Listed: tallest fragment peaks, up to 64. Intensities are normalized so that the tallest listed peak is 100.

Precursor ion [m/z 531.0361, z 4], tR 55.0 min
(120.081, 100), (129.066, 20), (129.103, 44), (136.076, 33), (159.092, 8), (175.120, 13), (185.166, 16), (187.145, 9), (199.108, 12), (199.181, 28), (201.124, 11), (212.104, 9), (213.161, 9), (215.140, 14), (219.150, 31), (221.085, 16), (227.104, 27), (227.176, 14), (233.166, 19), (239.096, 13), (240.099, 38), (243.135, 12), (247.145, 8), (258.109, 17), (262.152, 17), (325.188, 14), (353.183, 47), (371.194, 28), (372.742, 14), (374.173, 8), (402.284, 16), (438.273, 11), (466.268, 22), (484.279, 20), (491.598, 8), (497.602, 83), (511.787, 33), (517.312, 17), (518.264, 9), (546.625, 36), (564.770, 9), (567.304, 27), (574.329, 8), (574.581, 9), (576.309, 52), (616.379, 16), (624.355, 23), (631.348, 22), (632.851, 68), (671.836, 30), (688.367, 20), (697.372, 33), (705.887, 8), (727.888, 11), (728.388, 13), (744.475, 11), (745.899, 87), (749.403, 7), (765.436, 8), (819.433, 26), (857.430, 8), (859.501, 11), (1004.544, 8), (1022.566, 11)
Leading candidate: EQIIFPEIEYDKVDKVR - possible, 50% / EQLIFPEIEYDKVDKVR - possible, 50%
I/L variants: identical fragment masses.
Fragment assignments for the leading candidate: imm F = 120.08, imm Y = 136.08, y1 = 175.12, int PE-CO = 199.11, int II-CO = 199.18, int EI-CO = 215.14, int PE = 227.10, int II = 227.18, b2-H2O = 240.10, int EI = 243.14, b2 = 258.11, b3-H2O = 353.18, b3 = 371.19, y6^2 = 372.74, int FPE = 374.17, y3 = 402.28, b4-H2O = 466.27, b4 = 484.28, y12^3 = 497.60, y8^2 = 511.79, y4 = 517.31, y13^3 = 546.63, y9-H2O^2 = 567.30, y9^2 = 576.31, y5 = 616.38, b5 = 631.35, y10^2 = 632.85, y11-H2O^2 = 688.37, y11^2 = 697.37, y6 = 744.48, y12^2 = 745.90, y13^2 = 819.43, y7 = 859.50, y8 = 1022.57

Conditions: Recorded for this sample: organism: mouse cecal microbiota; treatment: 100% U-13C glucose labelling; medium: deoxygenated M9 medium with 0.3 g/L sodium thioglycolate; setting: anaerobic incubation. Proteins were subjected to digestion with trypsin. Which instrument and fragmentation? Orbitrap Fusion Lumos and HCD.